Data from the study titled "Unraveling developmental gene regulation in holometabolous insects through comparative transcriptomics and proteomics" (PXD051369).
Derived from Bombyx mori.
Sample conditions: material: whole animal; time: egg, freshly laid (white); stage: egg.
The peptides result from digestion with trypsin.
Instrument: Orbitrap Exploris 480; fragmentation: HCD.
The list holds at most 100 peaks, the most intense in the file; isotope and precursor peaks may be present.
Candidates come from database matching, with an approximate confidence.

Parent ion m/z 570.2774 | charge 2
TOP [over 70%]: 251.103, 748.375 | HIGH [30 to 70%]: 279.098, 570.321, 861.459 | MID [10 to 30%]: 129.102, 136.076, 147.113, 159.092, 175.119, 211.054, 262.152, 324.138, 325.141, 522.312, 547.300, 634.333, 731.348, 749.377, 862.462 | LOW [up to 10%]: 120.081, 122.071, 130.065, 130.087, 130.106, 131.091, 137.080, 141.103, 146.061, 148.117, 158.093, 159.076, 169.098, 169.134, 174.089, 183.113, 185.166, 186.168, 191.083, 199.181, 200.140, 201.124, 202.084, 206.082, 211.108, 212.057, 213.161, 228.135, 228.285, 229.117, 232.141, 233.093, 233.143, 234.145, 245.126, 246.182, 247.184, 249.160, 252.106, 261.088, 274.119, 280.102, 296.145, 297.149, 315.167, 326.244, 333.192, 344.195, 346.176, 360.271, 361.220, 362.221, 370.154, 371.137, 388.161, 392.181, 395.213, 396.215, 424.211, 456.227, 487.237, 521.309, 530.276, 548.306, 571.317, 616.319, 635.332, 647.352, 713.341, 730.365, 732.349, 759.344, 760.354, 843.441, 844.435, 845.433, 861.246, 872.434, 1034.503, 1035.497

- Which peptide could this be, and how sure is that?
  DYINSWVSR
Assignment confidence: confident, 99%

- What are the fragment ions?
  251.10 (a2), 748.38 (y6), 861.46 (y7), 279.10 (b2), 634.33 (y5), 136.08 (Imm-Y), 749.38 (y6 M+1), 731.35 (y6-NH3), 175.12 (y1), 547.30 (y4), 862.46 (y7 M+1), 262.15 (y2), 159.09 (Imm-W), 361.22 (y3), 252.11 (a2 M+1), 844.44 (y7-NH3), 730.37 (y6-H2O), 635.33 (y5 M+1), 228.14 (internal IN), 388.16 (internal NSW), 732.35 (y6-NH3 M+1), 245.13 (y2-NH3), 280.10 (b2 M+1), 274.12 (internal SW), 158.09 (y1-NH3), 845.43 (y7-NH3 M+1), 202.08 (internal NS), 392.18 (b3), 530.28 (y4-NH3), 261.09 (b2-H2O), 315.17 (internal INS), 843.44 (y7-H2O), 616.32 (y5-H2O), 344.20 (y3-NH3), 548.31 (y4 M+1), 200.14 (internal IN-CO), 362.22 (y3 M+1), 370.15 (internal NSW-H2O), 137.08 (Imm-Y M+1), 174.09 (internal NS-CO)

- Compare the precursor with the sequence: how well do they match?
  The m/z should be 570.2776 in theory, so the error is -0.4 ppm.